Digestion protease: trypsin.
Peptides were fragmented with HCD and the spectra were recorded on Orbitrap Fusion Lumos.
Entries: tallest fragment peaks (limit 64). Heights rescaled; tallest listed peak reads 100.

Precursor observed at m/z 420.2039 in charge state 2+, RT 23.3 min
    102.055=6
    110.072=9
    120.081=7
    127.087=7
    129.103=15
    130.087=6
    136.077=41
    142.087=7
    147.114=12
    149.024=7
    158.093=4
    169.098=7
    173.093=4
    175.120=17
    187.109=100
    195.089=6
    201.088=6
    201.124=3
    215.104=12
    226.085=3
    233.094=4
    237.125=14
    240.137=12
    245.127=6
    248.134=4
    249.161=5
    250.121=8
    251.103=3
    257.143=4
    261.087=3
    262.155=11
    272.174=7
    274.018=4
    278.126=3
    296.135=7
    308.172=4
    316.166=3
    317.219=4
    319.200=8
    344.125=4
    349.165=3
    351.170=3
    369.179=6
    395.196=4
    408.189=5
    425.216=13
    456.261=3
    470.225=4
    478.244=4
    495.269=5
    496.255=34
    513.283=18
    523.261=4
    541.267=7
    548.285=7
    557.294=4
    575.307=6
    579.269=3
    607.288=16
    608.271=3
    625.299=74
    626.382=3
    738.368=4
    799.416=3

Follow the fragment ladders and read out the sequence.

The precursor ion (m/z 420.2039, charge 2+) has a neutral mass of 838.393 Da.

y series | from C-terminus | start H2O + H+ (19.018):
y1 175.120: +156.102 = R
y2 262.155: +87.035 = S
y3 425.216: +163.061 = Y
y4 496.255: +71.039 = A
y5 625.299: +129.044 = E
The whole peptide (MH+) lies 214.10 above the last y ion, matching possibly D + V

Sequence with mass gaps: (214.10 Da)EAYSR.

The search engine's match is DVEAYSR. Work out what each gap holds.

DV accounts for the 214.10 gap (calc. 214.095).
Total: 838.382 Da calculated, 838.393 Da from the precursor.

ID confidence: 98%
Marked peaks:
a_2 187.109
y_5 625.299
immonium Y 136.077
y_4 496.255
y_1 175.120
y_5-H2O 607.288
y_3 425.216
b_2 215.104
y_2 262.155
immonium E 102.055
y_2-NH3 245.127
int. EA 201.088
y_3-NH3 408.189
y_1-NH3 158.093
y_4-H2O 478.244
int. EA-CO 173.093
int. YS-H2O 233.094
int. YS 251.103
y_5-NH3 608.271